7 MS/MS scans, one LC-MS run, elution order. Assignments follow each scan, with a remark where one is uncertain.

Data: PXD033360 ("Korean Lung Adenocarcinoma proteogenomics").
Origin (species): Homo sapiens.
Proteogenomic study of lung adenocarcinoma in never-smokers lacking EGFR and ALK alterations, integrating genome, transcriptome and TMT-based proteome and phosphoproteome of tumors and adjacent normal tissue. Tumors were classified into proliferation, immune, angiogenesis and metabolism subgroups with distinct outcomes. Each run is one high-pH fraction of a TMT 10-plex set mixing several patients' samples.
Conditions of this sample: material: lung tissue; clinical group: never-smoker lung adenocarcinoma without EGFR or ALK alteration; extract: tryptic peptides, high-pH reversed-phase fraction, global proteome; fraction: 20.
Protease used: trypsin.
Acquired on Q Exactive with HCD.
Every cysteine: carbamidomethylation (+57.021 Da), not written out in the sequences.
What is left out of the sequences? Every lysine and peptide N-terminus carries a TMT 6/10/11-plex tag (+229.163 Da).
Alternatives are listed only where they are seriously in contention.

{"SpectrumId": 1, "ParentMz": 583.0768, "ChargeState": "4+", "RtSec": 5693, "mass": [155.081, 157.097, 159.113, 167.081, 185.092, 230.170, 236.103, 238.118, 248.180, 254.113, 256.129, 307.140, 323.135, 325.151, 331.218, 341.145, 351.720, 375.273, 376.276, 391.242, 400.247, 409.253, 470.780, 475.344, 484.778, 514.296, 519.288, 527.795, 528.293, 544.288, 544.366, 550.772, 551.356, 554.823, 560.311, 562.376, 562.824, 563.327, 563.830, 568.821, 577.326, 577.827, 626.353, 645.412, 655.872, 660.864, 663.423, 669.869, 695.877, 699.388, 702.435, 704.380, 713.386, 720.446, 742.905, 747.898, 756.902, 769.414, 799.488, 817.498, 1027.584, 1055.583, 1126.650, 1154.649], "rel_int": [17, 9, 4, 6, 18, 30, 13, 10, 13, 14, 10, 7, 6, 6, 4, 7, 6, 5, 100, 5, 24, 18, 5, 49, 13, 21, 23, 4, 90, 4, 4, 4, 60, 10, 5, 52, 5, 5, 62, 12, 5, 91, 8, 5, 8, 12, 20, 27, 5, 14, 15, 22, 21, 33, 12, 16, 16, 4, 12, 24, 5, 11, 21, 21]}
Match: TQGR(me)GGPASVPSSSPGTSVK - 0.65 / something else - 0.35
Measured neutral mass: 2328.278 Da
Annotated peaks: 376.276 -> y1 +K, 475.344 -> y2 +V, 562.376 -> y3 +S, 663.423 -> y4 +T, 720.446 -> y5 +G, 817.498 -> y6 +P, 409.253 -> y6^2+, 331.218 -> b1 +T, 484.778 -> b8^2+, 1055.583 -> b9 +S, 528.293 -> b9^2+, 1154.649 -> b10 +V, 577.827 -> b10^2+, 626.353 -> b11^2+ +P, 669.869 -> b12^2+ +S, 713.386 -> b13^2+ +S, 756.902 -> b14^2+ +S, 544.366 -> y3-H2O, 645.412 -> y4-H2O, 702.435 -> y5-H2O, 351.720 -> y5-H2O^2+, 799.488 -> y6-H2O, 400.247 -> y6-H2O^2+, 519.288 -> b9-H2O^2+, 568.821 -> b10-H2O^2+, 660.864 -> b12-H2O^2+, 704.380 -> b13-H2O^2+, 747.898 -> b14-H2O^2+, 1027.584 -> a9, 1126.650 -> a10, 155.081 -> int. GP, 157.097 -> int. PS-CO, 167.081 -> int. PS-H2O, 185.092 -> int. PS, 238.118 -> int. PAS-H2O, 256.129 -> int. PAS, 230.170 -> whole tag

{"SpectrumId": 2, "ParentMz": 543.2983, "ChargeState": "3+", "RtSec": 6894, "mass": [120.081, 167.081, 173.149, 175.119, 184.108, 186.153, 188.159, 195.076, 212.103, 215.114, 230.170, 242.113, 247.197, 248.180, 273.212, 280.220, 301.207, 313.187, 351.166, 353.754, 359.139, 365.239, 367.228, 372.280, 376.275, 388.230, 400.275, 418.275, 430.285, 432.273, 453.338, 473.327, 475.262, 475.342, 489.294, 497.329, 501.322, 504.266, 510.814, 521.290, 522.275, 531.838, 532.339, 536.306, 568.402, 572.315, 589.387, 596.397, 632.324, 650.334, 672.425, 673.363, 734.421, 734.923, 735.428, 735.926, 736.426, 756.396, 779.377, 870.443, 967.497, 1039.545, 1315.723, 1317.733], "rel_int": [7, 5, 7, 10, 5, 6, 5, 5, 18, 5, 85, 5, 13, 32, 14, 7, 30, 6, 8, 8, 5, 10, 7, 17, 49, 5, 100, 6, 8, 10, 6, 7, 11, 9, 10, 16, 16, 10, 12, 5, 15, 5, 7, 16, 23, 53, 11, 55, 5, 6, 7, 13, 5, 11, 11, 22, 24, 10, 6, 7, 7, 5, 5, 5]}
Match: AVPVPNM(ox)TPSGVGR isolated at M+1 - 0.90 / AVPVP(ox)NMTPSGVGR isolated at M+1 - 0.10
Positional isomers that this scan does not fully resolve.
Calculated mass: 1625.8762 Da; Matched intensity: 50%; Backbone bonds with an ion: 9 of 13; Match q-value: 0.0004; Measured neutral mass: 1626.873 Da (M+1 peak); Residues whose order the peaks leave open: P5-M7, G11-G13
Annotated peaks for the leading candidate: 175.119 -> y1 +R, 388.230 -> y4 +GVG, 475.262 -> y5 +S, 572.315 -> y6 +P, 673.363 -> y7 +T, 301.207 -> b1 +A, 400.275 -> b2 +V, 497.329 -> b3 +P, 596.397 -> b4 +V, 215.114 -> y2-NH3, 756.396 -> y8-CH4SO, 870.443 -> y9-CH4SO, 967.497 -> y10-CH4SO, 273.212 -> a1, 372.280 -> a2, 568.402 -> a4, 242.113 -> int. PSG, 359.139 -> int. PNM(ox), 230.170 -> whole tag

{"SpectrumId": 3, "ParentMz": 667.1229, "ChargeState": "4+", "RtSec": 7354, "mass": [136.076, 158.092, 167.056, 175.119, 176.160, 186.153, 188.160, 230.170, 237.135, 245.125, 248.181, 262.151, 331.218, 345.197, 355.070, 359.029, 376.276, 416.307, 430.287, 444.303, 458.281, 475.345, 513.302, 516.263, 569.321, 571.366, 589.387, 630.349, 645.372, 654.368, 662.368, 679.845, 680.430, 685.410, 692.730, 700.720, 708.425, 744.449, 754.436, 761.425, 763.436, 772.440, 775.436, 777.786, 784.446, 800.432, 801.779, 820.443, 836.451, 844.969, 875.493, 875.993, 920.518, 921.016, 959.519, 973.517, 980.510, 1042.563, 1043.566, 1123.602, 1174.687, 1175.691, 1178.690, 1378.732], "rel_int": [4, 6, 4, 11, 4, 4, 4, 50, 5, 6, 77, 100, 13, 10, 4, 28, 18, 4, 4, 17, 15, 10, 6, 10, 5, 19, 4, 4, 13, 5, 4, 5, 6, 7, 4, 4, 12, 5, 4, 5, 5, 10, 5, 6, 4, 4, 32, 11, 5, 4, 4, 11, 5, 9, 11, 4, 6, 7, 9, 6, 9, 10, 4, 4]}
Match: TLPSGSPRPGQLERPTSLALDSR isolated at M+1 - 0.99
Calculated mass: 2663.4558 Da; Matched intensity: 46%; Backbone bonds with an ion: 11 of 22; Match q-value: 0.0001; Measured neutral mass: 2664.462 Da (M+1 peak); Residues whose order the peaks leave open: P3-G5, P7-R8, P9-Q11, L12-E13, P15-L20
Annotated peaks: 175.119 -> y1 +R, 262.151 -> y2 +S, 959.519 -> y9, 820.443 -> y15^2+, 331.218 -> b1 +T, 444.303 -> b2 +L, 685.410 -> b5 +PSG, 772.440 -> b6 +S, 513.302 -> b8^2+ +PR, 654.368 -> b11^2+ +PGQ, 775.436 -> b13^2+ +LE, 569.321 -> b14^3+ +R, 763.436 -> b20^3+, 801.779 -> b21^3+ +D, 158.092 -> y1-NH3, 245.125 -> y2-NH3, 754.436 -> b6-H2O, 844.969 -> b14-NH3^2+, 416.307 -> a2, 744.449 -> a6, 662.368 -> precursor-H2O^4+, 230.170 -> whole tag

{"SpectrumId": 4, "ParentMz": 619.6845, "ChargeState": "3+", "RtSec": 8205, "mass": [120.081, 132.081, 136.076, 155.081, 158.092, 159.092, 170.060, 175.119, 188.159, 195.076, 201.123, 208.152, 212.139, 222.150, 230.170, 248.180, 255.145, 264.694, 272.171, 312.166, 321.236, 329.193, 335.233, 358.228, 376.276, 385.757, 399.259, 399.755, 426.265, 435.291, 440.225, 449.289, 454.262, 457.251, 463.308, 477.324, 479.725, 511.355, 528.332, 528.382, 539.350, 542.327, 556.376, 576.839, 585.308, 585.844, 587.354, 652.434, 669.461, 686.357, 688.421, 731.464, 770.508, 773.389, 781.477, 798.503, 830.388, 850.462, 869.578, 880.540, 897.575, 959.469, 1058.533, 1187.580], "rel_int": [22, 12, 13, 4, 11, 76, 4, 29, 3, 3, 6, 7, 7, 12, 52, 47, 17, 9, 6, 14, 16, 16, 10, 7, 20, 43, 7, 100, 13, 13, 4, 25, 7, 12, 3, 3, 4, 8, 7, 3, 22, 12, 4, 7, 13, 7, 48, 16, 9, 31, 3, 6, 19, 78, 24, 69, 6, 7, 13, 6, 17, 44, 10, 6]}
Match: RGILEVWSTQQGPR isolated at M+1 - 0.99
Calculated mass: 1855.0267 Da; Matched intensity: 70%; Backbone bonds with an ion: 12 of 13; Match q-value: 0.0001; Measured neutral mass: 1856.032 Da (M+1 peak); Residues whose order the peaks leave open: R1-G2
Annotated peaks: 175.119 -> y1 +R, 272.171 -> y2 +P, 329.193 -> y3 +G, 457.251 -> y4 +Q, 585.308 -> y5 +Q, 686.357 -> y6 +T, 773.389 -> y7 +S, 959.469 -> y8 +W, 1058.533 -> y9 +V, 1187.580 -> y10 +E, 222.150 -> b2^2+ +RG, 556.376 -> b3 +I, 669.461 -> b4 +L, 335.233 -> b4^2+, 798.503 -> b5 +E, 399.755 -> b5^2+, 897.575 -> b6 +V, 449.289 -> b6^2+, 542.327 -> b7^2+ +W, 585.844 -> b8^2+ +S, 158.092 -> y1-NH3, 255.145 -> y2-NH3, 312.166 -> y3-NH3, 440.225 -> y4-NH3, 426.265 -> b2-NH3, 539.350 -> b3-NH3, 652.434 -> b4-NH3, 781.477 -> b5-NH3, 880.540 -> b6-NH3, 576.839 -> b8-H2O^2+, 528.382 -> a3, 770.508 -> a5, 869.578 -> a6, 155.081 -> int. GP, 159.092 -> immonium W, 230.170 -> whole tag

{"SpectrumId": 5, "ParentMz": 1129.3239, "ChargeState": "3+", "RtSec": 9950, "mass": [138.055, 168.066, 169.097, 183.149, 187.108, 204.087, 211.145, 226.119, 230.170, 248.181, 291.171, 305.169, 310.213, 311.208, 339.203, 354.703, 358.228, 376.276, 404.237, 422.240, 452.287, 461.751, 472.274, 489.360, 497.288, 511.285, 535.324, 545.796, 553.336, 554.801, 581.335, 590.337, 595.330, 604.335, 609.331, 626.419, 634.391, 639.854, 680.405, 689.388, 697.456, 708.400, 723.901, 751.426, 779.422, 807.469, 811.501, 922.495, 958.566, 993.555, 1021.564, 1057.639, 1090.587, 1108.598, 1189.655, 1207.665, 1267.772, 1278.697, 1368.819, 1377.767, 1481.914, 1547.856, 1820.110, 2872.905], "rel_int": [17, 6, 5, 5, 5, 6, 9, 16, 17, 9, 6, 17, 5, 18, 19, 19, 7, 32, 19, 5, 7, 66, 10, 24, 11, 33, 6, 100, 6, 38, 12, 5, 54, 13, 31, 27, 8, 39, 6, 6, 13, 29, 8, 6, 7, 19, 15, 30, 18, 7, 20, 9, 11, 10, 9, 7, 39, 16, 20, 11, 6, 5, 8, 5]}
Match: QNHVVDVSVAVSTPAGLITPIVFNAHIK isolated at M+1 - 0.99
Calculated mass: 3383.9335 Da; Matched intensity: 89%; Backbone bonds with an ion: 22 of 27; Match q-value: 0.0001; Measured neutral mass: 3384.950 Da (M+1 peak); Residues whose order the peaks leave open: S12-T13, P14-L17, P20-I21
Annotated peaks: 376.276 -> y1 +K, 489.360 -> y2 +I, 626.419 -> y3 +H, 697.456 -> y4 +A, 811.501 -> y5 +N, 958.566 -> y6 +F, 1057.639 -> y7 +V, 1267.772 -> y9 +PI, 634.391 -> y9^2+, 1368.819 -> y10 +T, 1481.914 -> y11 +I, 1820.110 -> y15, 358.228 -> b1 +Q, 472.274 -> b2 +N, 609.331 -> b3 +H, 305.169 -> b3^2+, 708.400 -> b4 +V, 354.703 -> b4^2+, 807.469 -> b5 +V, 404.237 -> b5^2+, 922.495 -> b6 +D, 461.751 -> b6^2+, 1021.564 -> b7 +V, 511.285 -> b7^2+, 1108.598 -> b8 +S, 554.801 -> b8^2+, 1207.665 -> b9 +V, 604.335 -> b9^2+, 1278.697 -> b10 +A, 639.854 -> b10^2+, 1377.767 -> b11 +V, 689.388 -> b11^2+, 1090.587 -> b8-H2O, 545.796 -> b8-H2O^2+, 1189.655 -> b9-H2O, 595.330 -> b9-H2O^2+, 723.901 -> b12-H2O^2+, 581.335 -> a3, 680.405 -> a4, 169.097 -> int. PA, 183.149 -> int. PI-CO, 187.108 -> int. VS, 211.145 -> int. PI, 226.119 -> int. PAG, 310.213 -> int. PIV, 339.203 -> int. PAGL, 452.287 -> int. PAGLI, 553.336 -> int. PAGLIT, 230.170 -> whole tag

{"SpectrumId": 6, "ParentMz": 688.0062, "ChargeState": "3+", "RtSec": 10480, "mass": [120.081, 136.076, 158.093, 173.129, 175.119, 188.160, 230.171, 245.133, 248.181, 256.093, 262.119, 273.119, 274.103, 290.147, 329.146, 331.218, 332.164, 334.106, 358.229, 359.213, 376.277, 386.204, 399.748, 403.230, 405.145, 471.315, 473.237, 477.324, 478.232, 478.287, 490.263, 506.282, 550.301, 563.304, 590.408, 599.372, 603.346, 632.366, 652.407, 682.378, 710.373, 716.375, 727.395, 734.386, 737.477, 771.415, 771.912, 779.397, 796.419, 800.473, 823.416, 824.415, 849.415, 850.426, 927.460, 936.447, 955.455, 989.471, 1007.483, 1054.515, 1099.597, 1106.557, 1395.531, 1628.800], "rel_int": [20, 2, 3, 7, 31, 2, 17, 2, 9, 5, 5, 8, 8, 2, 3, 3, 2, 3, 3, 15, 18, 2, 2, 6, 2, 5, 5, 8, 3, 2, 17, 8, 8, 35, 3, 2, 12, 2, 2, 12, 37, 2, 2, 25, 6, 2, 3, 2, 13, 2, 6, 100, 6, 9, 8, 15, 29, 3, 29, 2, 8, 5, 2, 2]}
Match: EFGFNMVASDMISLDR isolated at M+1 - 0.99
Calculated mass: 2059.9910 Da; Matched intensity: 82%; Backbone bonds with an ion: 15 of 15; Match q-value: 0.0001; Measured neutral mass: 2060.997 Da (M+1 peak); Residues whose order the peaks leave open: none
Annotated peaks: 175.119 -> y1 +R, 290.147 -> y2 +D, 403.230 -> y3 +L, 490.263 -> y4 +S, 603.346 -> y5 +I, 734.386 -> y6 +M, 849.415 -> y7 +D, 936.447 -> y8 +S, 1007.483 -> y9 +A, 1106.557 -> y10 +V, 359.213 -> b1 +E, 506.282 -> b2 +F, 563.304 -> b3 +G, 710.373 -> b4 +F, 824.415 -> b5 +N, 955.455 -> b6 +M, 158.093 -> y1-NH3, 273.119 -> y2-NH3, 386.204 -> y3-NH3, 473.237 -> y4-NH3, 716.375 -> y6-H2O, 989.471 -> y9-H2O, 331.218 -> a1, 478.287 -> a2, 682.378 -> a4, 796.419 -> a5, 927.460 -> a6, 245.133 -> int. MI, 256.093 -> int. ASD-H2O, 262.119 -> int. FN, 274.103 -> int. ASD, 332.164 -> int. MIS, 334.106 -> int. SDM, 405.145 -> int. ASDM, 120.081 -> immonium F, 230.171 -> whole tag, 850.426 -> y7 iso1

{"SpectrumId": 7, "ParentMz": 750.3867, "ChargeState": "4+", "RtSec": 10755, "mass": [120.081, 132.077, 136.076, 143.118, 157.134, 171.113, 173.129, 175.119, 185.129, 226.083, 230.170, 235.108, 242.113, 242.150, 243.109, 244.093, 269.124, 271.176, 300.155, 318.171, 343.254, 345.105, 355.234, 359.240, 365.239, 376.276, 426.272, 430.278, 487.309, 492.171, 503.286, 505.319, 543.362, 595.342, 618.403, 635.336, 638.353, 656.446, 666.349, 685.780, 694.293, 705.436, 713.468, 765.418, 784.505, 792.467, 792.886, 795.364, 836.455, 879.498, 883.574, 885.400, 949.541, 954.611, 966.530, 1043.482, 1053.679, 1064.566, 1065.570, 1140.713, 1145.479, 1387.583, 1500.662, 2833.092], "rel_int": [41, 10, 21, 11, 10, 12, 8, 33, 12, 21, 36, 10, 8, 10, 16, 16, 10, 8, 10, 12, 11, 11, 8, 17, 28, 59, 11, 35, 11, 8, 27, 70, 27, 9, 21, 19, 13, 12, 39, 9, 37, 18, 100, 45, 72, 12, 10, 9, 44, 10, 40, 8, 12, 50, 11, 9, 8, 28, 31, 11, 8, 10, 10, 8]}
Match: NQYCTFNDDIQGTASVAVAGLLAALR isolated at M+1 - 0.95
Calculated mass: 2996.5229 Da; Matched intensity: 45%; Backbone bonds with an ion: 16 of 25; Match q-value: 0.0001; Measured neutral mass: 2997.518 Da (M+1 peak); Residues whose order the peaks leave open: N1-Y3, T5-F6, N7-D9, Q11-A14, A24-L25
Annotated peaks: 175.119 -> y1 +R, 359.240 -> y3 +AL, 430.278 -> y4 +A, 543.362 -> y5 +L, 656.446 -> y6 +L, 713.468 -> y7 +G, 784.505 -> y8 +A, 883.574 -> y9 +V, 954.611 -> y10 +A, 1053.679 -> y11 +V, 1140.713 -> y12 +S, 635.336 -> b3 +NQY, 795.364 -> b4 +C, 1043.482 -> b6 +TF, 1387.583 -> b9 +NDD, 1500.662 -> b10 +I, 271.176 -> y2-NH3, 242.150 -> int. AVA, 345.105 -> int. NDD, 355.234 -> int. AGLL, 492.171 -> int. FNDD, 120.081 -> immonium F, 136.076 -> immonium Y, 230.170 -> whole tag